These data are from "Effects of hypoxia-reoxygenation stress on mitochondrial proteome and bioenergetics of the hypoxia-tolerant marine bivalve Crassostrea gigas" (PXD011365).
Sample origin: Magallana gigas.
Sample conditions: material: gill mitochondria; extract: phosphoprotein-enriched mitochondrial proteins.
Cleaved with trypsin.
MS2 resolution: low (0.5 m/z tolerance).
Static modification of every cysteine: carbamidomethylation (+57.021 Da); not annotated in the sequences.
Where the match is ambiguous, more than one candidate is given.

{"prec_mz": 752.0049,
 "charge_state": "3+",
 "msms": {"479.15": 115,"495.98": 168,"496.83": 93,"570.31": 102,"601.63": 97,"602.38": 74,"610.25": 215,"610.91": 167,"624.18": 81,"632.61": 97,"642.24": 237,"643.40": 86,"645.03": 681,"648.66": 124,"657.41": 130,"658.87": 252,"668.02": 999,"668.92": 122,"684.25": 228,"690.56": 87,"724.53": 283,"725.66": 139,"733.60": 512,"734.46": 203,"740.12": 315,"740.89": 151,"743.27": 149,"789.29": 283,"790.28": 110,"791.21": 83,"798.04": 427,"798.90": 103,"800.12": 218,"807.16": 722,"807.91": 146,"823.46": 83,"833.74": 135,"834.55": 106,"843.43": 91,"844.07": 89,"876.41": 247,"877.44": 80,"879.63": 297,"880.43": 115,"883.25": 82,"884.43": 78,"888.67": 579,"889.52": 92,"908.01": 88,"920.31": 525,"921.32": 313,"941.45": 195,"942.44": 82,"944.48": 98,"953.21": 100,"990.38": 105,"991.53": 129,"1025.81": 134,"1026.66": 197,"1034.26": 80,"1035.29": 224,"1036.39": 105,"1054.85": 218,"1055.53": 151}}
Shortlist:
  GEYEYFMDPFVNTETNIGK 0.90
Chemical formula: C102H144N22O34S
Matched intensity: 44%
Bond coverage: 8 of 18
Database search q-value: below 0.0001
Measured neutral mass: 2252.993 Da
Peaks accounted for: y8 at 876.41, y11 2+ at 610.25, y12 2+ at 668.02, y13 2+ at 733.60, y14 2+ at 807.16, y15 2+ at 888.67, y16 2+ at 953.21, y17 2+ at 1034.26, b4 at 479.15, b5 at 642.24, b6 at 789.29, b7 at 920.31, b8 at 1035.29, b5-H2O at 624.18, b5 M+1 at 643.40, b6 M+1 at 790.28, y8 M+1 at 877.44, b7 M+1 at 921.32, b8 M+1 at 1036.39